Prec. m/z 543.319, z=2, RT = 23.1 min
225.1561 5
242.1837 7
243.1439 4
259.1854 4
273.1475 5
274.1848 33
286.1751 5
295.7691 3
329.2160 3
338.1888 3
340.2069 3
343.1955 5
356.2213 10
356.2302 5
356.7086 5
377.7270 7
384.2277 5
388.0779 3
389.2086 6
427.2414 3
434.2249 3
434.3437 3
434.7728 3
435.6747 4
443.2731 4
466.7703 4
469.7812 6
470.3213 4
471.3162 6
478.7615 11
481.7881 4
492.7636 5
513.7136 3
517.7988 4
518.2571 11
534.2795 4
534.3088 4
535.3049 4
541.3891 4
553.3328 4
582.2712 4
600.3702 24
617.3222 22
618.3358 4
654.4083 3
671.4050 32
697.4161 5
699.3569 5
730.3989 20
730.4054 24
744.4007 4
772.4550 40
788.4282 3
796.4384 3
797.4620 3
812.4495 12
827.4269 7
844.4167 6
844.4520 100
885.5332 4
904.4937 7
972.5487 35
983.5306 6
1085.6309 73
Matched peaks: y2 (274.1848); y3 (389.2086); y4 (518.2571); y5 (617.3222); y6 (730.4054); y7 (844.4520); y8 (972.5487); b2 (242.1837); b3 (356.2302); b6 (697.4161); b7 (812.4495); y6-H2O^2 (356.7086); y7-NH3 (827.4269); b2-NH3 (225.1561); b6-H2O^2 (340.2069); prec-H2O^2 (534.3088); prec (1085.6309); KN internal (243.1439)
Matches: {"LKNLVEDVR": 0.99}
Modified residues: none
Molecular formula: C47H84N14O15
From protein: Protein translocase subunit SecD (secD, A0A0H3C9Q4)
Measured neutral mass: 1084.623 Da

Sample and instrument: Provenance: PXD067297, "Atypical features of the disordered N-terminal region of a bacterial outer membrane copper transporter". The sample material stems from Caulobacter vibrioides NA1000. Sample details: strain: NA1000; medium: PYE. Proteins were cut into peptides with trypsin. The experiment used timsTOF Pro as its mass spectrometer.